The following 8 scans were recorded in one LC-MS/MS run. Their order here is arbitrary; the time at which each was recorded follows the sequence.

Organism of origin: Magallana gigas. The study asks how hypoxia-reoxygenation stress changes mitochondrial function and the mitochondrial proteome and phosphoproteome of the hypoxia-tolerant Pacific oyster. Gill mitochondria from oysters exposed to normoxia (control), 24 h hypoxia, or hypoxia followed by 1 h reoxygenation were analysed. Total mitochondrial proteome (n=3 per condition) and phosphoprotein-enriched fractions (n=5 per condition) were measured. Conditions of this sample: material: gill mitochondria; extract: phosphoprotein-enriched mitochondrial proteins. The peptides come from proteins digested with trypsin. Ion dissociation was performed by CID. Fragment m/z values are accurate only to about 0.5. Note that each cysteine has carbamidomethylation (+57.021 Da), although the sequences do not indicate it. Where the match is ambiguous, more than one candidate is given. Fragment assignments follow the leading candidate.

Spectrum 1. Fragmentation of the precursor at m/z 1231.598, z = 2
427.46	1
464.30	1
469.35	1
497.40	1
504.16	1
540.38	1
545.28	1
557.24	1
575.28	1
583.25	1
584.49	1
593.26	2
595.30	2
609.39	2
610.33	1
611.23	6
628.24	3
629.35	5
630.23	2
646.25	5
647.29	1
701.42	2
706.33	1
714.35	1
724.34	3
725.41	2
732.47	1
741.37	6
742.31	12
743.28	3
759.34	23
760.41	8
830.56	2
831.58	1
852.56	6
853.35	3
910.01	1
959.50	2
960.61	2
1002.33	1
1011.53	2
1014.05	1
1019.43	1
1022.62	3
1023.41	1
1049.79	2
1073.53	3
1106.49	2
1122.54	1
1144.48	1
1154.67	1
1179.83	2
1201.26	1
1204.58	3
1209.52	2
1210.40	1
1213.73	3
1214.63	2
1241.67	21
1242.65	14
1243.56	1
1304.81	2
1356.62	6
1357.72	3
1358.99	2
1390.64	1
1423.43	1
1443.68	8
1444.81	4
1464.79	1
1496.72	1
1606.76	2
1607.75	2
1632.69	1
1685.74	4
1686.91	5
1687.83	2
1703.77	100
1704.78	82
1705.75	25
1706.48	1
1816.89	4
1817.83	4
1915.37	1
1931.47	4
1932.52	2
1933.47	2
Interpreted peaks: 1703.77: y15; 1704.78: y15 iso1; 759.34: b7; 1241.67: y11; 1242.65: y11 iso1; 742.31: b7-17; 760.41: b7 iso1; 1443.68: y13; 852.56: y15^2; 741.37: b7-18; 1356.62: y12; 1686.91: y15-17; 646.25: b6; 629.35: b6-17; 1816.89: y16; 1444.81: y13 iso1; 1817.83: y16 iso1; 1685.74: y15-18; 628.24: b6-18; 743.28: b7-17 iso1; 1022.62: y18^2; 1073.53: y9; 1204.58: b11-17; 1357.72: y12 iso1; 1606.76: y14; 1607.75: y14 iso1; 630.23: b6-17 iso1; 1687.83: y15-17 iso1; 647.29: b6 iso1
Candidate: AMDTLNIPYSDPANEENSLLVR [firm, 99%]
RT (min): 124.9

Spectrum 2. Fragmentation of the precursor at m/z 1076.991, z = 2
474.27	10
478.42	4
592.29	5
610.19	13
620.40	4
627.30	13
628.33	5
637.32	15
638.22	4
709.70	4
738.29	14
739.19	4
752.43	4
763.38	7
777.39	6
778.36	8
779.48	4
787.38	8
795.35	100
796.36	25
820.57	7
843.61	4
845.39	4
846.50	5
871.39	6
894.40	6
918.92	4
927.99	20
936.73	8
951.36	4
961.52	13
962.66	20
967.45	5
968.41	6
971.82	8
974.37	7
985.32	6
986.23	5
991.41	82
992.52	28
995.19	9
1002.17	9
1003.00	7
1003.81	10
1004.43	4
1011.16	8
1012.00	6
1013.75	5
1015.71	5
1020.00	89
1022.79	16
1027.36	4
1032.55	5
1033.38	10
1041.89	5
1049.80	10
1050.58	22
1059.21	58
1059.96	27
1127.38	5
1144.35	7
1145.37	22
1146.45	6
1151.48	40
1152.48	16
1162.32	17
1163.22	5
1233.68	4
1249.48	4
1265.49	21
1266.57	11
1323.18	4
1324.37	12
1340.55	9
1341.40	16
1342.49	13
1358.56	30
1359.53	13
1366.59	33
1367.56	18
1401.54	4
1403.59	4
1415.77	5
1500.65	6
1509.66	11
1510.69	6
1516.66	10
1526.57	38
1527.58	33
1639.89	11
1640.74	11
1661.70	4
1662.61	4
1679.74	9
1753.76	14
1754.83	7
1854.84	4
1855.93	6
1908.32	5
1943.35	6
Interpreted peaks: 795.35: y7; 1020.00: y18^2; 991.41: y9; 1151.48: y10; 1526.57: y13; 1527.58: y13 iso1; 1366.59: y12; 1358.56: b12; 992.52: y9 iso1; 796.36: y7 iso1; 1145.37: b10-17; 1265.49: y11; 927.99: y16^2; 1367.56: y12 iso1; 1162.32: b10; 1152.48: y10 iso1; 1341.40: b12-17; 637.32: y5; 738.29: y6; 1753.76: y15; 1342.49: b12-17 iso1; 1359.53: b12 iso1; 610.19: b6-17; 627.30: b6; 1266.57: y11 iso1; 1640.74: y14 iso1; 1639.89: y14; 1509.66: y13-17; 474.27: y4; 1516.66: b14; 1340.55: b12-18; 1679.74: b15; 787.38: b7; 778.36: y7-17; 1754.83: y15 iso1; 1144.35: b10-18; 985.32: b9-17; 1146.45: b10-17 iso1; 777.39: y7-18; 894.40: y8; 871.39: b8-17; 1855.93: y16 iso1; 1510.69: y13-17 iso1; 628.33: b6 iso1; 986.23: b9-17 iso1; 1163.22: b10 iso1; 1662.61: b15-17; 638.22: y5 iso1; 1854.84: y16; 779.48: y7-17 iso1; 739.19: y6 iso1; 1661.70: b15-18
Candidate: NPSTNLCTNCPVGTYNNVK [firm, 99%]
RT (min): 57.7

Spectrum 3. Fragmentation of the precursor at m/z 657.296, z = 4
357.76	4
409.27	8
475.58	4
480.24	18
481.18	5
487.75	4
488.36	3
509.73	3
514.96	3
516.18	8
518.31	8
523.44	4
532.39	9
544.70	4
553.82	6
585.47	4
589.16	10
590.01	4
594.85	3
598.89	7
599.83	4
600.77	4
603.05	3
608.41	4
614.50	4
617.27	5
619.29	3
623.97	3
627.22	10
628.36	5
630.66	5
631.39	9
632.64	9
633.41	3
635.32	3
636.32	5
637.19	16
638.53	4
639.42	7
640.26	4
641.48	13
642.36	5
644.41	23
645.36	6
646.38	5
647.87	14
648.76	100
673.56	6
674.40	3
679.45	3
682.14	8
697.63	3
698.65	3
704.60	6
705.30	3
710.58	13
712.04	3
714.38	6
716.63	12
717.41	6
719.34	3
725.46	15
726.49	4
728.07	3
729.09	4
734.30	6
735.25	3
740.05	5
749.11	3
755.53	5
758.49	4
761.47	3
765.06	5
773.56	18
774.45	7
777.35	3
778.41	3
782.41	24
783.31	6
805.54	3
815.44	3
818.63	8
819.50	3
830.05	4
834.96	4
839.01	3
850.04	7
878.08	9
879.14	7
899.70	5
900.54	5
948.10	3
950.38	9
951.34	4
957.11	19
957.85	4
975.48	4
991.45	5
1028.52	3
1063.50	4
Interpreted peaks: 782.41: y13^2; 957.11: b16^2; 773.56: y13-18^2; 480.24: y4; 725.46: y12^2; 716.63: b18^3 or y12-18^2; 589.16: b10^2; 627.22: y5; 950.38: b8; 532.39: b9^2; 409.27: y3; 714.38: y6; 481.18: y4 iso1; 628.36: y5 iso1; 1063.50: b9; 951.34: b8 iso1
Candidate: TDKLDFDDLNSEKNYNSM[Oxidation]AAYR [firm, 99%]
RT (min): 77.9

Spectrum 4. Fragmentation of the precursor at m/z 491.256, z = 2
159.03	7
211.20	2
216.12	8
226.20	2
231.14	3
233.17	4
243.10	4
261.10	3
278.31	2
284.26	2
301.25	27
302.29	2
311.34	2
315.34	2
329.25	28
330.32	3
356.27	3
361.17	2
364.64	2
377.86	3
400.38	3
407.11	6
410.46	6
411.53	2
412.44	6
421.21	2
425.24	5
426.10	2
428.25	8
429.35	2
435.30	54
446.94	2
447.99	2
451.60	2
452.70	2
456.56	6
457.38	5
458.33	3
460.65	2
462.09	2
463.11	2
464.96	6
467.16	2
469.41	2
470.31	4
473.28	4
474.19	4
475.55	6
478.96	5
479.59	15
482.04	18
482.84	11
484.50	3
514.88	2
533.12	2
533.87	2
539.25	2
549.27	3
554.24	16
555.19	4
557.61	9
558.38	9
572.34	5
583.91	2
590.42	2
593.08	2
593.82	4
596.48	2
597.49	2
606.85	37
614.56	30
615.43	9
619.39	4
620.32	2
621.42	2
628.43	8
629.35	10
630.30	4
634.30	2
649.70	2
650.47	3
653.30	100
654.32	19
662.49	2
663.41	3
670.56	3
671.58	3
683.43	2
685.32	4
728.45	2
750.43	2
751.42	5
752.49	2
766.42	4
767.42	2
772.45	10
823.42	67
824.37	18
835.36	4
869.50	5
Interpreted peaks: 653.30: y5; 823.42: y7; 329.25: b4; 654.32: y5 iso1; 482.04: precursor-18^2; 824.37: y7 iso1; 554.24: y4; 216.12: b3; 428.25: b5; 159.03: b2; 425.24: y3; 766.42: y6; 835.36: b8; 555.19: y4 iso1; 261.10: y2-17; 429.35: b5 iso1; 426.10: y3 iso1; 767.42: y6 iso1
Candidate: SAGIVEFMK [firm, 99%]
RT (min): 78.9

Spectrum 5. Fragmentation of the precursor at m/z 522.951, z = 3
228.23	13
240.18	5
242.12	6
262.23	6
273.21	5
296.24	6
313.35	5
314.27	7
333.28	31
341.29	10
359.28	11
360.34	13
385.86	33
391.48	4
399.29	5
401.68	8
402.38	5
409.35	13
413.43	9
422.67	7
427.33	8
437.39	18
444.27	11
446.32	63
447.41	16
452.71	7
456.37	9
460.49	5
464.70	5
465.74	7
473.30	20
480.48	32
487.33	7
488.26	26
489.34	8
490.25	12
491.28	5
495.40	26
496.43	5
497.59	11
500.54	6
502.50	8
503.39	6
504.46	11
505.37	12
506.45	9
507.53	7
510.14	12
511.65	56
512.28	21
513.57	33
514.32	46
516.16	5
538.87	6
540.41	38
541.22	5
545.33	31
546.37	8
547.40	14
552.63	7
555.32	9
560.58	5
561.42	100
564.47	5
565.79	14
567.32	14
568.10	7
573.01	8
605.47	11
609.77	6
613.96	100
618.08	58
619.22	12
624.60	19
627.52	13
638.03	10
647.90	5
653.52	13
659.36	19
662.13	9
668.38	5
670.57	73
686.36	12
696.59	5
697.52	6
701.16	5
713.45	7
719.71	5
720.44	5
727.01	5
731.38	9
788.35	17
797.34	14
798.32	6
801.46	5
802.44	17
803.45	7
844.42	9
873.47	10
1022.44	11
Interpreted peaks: 561.42: b11^2; 613.96: y11^2; 670.57: y12^2; 446.32: y4; 618.08: b12^2; 511.65: y9^2 or b10^2; 540.41: y10^2; 385.86: y7^2; 480.48: y13^3; 333.28: y3; 545.33: y5 or b6; 488.26: b5; 447.41: y4 iso1; 797.34: b8; 653.52: b13^2; 228.23: b3; 1022.44: b10 or y9; 341.29: b4; 489.34: b5 iso1; 798.32: b8 iso1; 262.23: y2; 399.29: b8^2
Candidate: GAVLFGHDPQVIASR [firm, 99%]
RT (min): 72.0

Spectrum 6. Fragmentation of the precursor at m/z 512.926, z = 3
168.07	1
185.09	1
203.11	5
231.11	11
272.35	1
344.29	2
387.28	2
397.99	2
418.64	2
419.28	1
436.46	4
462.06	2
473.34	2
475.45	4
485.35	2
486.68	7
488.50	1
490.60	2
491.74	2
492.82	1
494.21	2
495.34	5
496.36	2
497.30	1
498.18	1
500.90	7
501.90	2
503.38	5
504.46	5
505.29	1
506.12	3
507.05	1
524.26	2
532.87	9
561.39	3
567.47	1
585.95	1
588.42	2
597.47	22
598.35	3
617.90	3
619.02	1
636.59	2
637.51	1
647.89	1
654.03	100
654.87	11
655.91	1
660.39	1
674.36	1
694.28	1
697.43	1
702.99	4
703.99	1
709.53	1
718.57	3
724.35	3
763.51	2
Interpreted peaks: 654.03: y11^2; 597.47: y10^2; 231.11: b2; 532.87: y9^2; 203.11: a2; 475.45: y8^2; 718.57: y12^2; 524.26: y4; 387.28: y3
Candidate: TELEDIQAIHPDR [firm, 99%]
RT (min): 74.0

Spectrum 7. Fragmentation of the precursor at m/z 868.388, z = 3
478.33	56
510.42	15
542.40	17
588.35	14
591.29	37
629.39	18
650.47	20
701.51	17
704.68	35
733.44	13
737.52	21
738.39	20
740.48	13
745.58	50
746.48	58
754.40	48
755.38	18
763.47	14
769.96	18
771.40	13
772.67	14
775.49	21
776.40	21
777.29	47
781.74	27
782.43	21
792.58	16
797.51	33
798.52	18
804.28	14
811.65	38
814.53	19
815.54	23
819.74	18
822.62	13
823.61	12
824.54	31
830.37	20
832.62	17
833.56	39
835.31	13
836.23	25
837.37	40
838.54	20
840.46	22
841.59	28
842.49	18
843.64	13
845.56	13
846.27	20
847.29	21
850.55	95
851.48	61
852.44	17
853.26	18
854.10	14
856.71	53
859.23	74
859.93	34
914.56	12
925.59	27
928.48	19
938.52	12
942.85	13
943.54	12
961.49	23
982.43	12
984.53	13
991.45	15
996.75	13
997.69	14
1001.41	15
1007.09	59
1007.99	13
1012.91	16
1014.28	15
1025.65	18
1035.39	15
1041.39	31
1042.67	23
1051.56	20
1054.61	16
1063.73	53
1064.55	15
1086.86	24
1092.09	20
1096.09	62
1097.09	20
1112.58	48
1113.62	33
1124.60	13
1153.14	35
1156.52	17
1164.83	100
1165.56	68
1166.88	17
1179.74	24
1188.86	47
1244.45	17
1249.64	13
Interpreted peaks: 1096.09: y19^2; 1007.09: b18^2; 746.48: y12^2; 478.33: y4; 1063.73: b19^2; 754.40: y6; 1112.58: b11; 1188.86: y21^2; 811.65: b15^2; 591.29: y5; 1153.14: y20^2; 1113.62: b11 iso1; 1041.39: b10; 925.59: b17^2; 1092.09: b20^2; 928.48: b9; 755.38: y6 iso1; 1244.45: y10; 510.42: b5; 982.43: y8
Candidate: NIANPTGM[Oxidation]LLASCDM[Oxidation]LDYIGCNK [firm, 99%]
RT (min): 113.3

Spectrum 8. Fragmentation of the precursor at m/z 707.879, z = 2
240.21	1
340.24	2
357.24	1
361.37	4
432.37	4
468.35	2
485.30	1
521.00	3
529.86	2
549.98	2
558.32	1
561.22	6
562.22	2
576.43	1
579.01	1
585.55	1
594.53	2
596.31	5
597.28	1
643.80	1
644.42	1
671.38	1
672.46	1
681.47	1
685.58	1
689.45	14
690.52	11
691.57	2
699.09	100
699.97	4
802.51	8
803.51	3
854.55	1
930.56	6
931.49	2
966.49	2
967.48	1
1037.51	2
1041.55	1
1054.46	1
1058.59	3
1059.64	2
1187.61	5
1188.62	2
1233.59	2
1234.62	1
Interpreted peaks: 699.09: precursor-18^2; 689.45: y6; 802.51: y7; 561.22: y5; 930.56: y8; 1187.61: y10; 596.31: b5-17; 432.37: y4; 361.37: y3; 1058.59: y9; 521.00: y9-18^2; 803.51: y7 iso1; 1188.62: y10 iso1; 594.53: y10^2; 966.49: b8-17; 529.86: y9^2; 931.49: y8 iso1; 1059.64: y9 iso1; 562.22: y5 iso1; 967.48: b8-17 iso1; 597.28: b5-17 iso1
Candidate: QVEQQLQEATIK [firm, 99%]
RT (min): 52.9